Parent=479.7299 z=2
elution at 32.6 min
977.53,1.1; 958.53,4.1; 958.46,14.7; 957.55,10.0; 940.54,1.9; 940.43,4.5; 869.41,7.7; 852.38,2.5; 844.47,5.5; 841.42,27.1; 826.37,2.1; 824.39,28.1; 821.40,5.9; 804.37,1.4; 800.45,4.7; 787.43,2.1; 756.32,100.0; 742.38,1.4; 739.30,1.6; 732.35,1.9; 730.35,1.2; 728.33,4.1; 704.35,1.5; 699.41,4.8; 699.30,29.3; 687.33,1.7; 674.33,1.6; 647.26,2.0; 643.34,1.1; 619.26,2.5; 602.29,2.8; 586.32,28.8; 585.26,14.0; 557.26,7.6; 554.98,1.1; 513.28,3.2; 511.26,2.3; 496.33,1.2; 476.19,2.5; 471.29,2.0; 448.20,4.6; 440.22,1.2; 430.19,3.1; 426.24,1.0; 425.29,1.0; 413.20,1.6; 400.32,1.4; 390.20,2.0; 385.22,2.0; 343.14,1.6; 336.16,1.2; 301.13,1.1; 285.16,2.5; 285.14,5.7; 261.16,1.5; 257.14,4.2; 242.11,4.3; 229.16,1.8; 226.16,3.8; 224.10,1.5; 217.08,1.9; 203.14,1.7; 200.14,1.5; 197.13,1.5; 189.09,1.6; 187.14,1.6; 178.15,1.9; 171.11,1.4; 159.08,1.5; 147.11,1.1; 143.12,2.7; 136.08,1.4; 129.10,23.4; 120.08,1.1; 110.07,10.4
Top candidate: HFYHNGLA 99%
Theoretical neutral mass: 957.4457 Da | Mass error: -0.5 ppm | Bonds covered: 7 of 7 | From protein: Neuroendocrine convertase 2 (PCSK2, P16519) | Organism: Homo sapiens | Measured neutral mass: 957.445 Da
Peaks accounted for:
* 110.07 = imm H
* 120.08 = imm F
* 136.08 = imm Y
* 143.12 = int(GL-28)
* 171.11 = int(GL)
* 203.14 = y2
* 257.14 = a2
* 285.14 = b2
* 285.16 = int(NGL)
* 301.13 = int(YH)
* 430.19 = b3-18
* 448.20 = b3
* 511.26 = y5
* 557.26 = a4
* 585.26 = b4
* 674.33 = y6
* 699.30 = b5
* 728.33 = a6
* 739.30 = b6-17
* 756.32 = b6
* 804.37 = y7-17
* 821.40 = y7
* 841.42 = a7
* 852.38 = b7-17
* 869.41 = b7
* 958.46 = prec

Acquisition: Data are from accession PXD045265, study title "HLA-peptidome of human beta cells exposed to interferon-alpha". The origin of the sample is Homo sapiens. Sample details: strain: ECN90 beta-cell line; material: pancreatic beta cells; treatment: interferon-alpha; fraction: odd HPLC fractions pool. Measurement was carried out with no protease digestion. The instrument in this experiment was Q Exactive HF.